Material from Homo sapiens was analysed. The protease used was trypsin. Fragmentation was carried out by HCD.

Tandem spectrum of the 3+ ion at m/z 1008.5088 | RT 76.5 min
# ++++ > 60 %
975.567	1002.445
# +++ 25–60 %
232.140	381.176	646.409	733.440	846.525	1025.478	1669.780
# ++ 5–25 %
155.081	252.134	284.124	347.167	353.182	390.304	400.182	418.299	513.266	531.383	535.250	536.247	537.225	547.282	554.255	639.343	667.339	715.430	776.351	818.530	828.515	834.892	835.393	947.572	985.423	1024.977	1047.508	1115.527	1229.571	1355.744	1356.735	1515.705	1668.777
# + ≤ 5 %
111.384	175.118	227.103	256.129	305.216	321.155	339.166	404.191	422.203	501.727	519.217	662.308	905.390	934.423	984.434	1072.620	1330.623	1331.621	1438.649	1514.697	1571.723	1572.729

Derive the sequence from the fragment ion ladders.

Taking the precursor at m/z 1008.5088 with its charge of 3+, we get a neutral mass of 3022.505 Da.

y series, read from the C-terminus, beginning at water plus a proton (19.018):
y1 175.118: +156.100 = R
y2 232.140: +57.022 = G
y3 347.167: +115.027 = D
y5 547.282: +200.115 = a mass that would fit L/I + S, or T + V
y6 662.308: +115.026 = D
y7 776.351: +114.043 = N
y8 905.390: +129.039 = E
y9 1002.445: +97.055 = P
y10 1115.527: +113.082 = L/I
y11 1229.571: +114.044 = N
y12 1330.623: +101.052 = T
y14 1514.697: +184.074 = a mass that would fit P + S
y15 1571.723: +57.026 = G
y16 1668.777: +97.054 = P
What remains between the final y ion and the whole peptide (MH+)? 1354.73 = residues not identified by this step

Stepping through the b ions from the N-terminus, beginning from a proton (1.007):
b1 418.299: +417.292 = L/I with the terminal +304.21
b2 531.383: +113.084 = L/I
b3 646.409: +115.026 = D
b4 733.440: +87.031 = S
b5 846.525: +113.085 = L/I
b6 975.567: +129.042 = E
b7 1072.620: +97.053 = P
b ion 1355.744: +283.124 = a mass that would fit P + W

Partial sequence: (+304.21)-LLDSLEP[283.124]PG[184.074]TNLPEND[200.115]DGR. L = Leu or Ile.

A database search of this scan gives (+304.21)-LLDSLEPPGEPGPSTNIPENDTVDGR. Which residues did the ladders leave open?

PGE weighs 283.117, for the gap of 283.124.
PS weighs 184.085, for the gap of 184.074.
TV weighs 200.116, for the gap of 200.115.
Whole peptide: calculated 3022.506 Da, measured 3022.505.

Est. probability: 0.99
Labelled peaks:
155.081 int(PG)
175.118 y1
227.103 int(EP)
232.140 y2
252.134 int(PPG)
284.124 int(PGE)
305.216 intact tag
339.166 int(PGPS)
347.167 y3
381.176 int(EPPG)
390.304 a1
400.182 int(PSTN)
418.299 b1
501.727 y9^2
513.266 int(PSTNI)
531.383 b2
535.250 int(PPGEPG)
547.282 y5
554.255 int(PGPSTN)
646.409 b3
662.308 y6
715.430 b4-18
733.440 b4
776.351 y7
818.530 a5
828.515 b5-18
834.892 y16^2
835.393 y16^2 iso1
846.525 b5
905.390 y8
947.572 a6
975.567 b6
984.434 y9-18
985.423 y9-17
1002.445 y9
1024.977 y20^2
1072.620 b7
1115.527 y10
1229.571 y11
1330.623 y12
1331.621 y12 iso1
1355.744 b10
1514.697 y14
1515.705 y14 iso1
1571.723 y15
1572.729 y15 iso1
1668.777 y16
1669.780 y16 iso1